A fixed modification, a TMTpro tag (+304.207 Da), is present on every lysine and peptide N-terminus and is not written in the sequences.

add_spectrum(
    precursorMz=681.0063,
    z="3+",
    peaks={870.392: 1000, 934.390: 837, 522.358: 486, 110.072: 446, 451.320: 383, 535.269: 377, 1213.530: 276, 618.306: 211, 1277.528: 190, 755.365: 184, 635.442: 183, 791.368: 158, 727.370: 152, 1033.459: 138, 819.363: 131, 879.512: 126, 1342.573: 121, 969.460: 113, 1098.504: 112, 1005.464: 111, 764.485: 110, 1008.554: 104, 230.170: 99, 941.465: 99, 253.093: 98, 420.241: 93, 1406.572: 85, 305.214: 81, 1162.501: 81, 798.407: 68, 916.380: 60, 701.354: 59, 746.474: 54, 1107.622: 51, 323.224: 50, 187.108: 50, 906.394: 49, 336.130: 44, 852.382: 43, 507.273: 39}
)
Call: DDM[Oxidation]HDVEDELAK, probability 99%
Molecular formula: C73[13C]14H139N17[15N]4O32S; Explained intensity: 91%; Cleavages seen: 10 of 11; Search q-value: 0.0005; Source protein: Gamma-adducin (ADD3, Q9UEY8); Protein's organism: Homo sapiens; Precursor neutral mass: 2039.997 Da; Stretches of unproven order: M3-H4
Explained peaks: b(5)-64 (870.392), b(5) (934.390), y(2) (522.358), imm H (110.072), y(1) (451.320), b(2) (535.269), b(8)-64 (1213.530), b(3)-64 (618.306), b(8) (1277.528), b(4)-64 (755.365), y(3) (635.442), a(4) (791.368), b(6) (1033.459), b(4) (819.363), y(5) (879.512), b(9)-64 (1342.573), b(6)-64 (969.460), b(7)-64 (1098.504), a(6) (1005.464), y(4) (764.485), y(6) (1008.554), internal HD (253.093), b(1) (420.241), b(9) (1406.572), tag ion (305.214), b(7) (1162.501), b(5)-18 (916.380), y(4)-18 (746.474), y(7) (1107.622), a(5) (906.394), a(2) (507.273)

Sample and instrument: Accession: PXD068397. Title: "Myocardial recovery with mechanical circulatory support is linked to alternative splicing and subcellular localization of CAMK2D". organism=Homo sapiens. Proteolytic enzyme: trypsin. The instrument used was Q Exactive HF-X. The software merged each recognised isotope cluster into one peak at charge 1.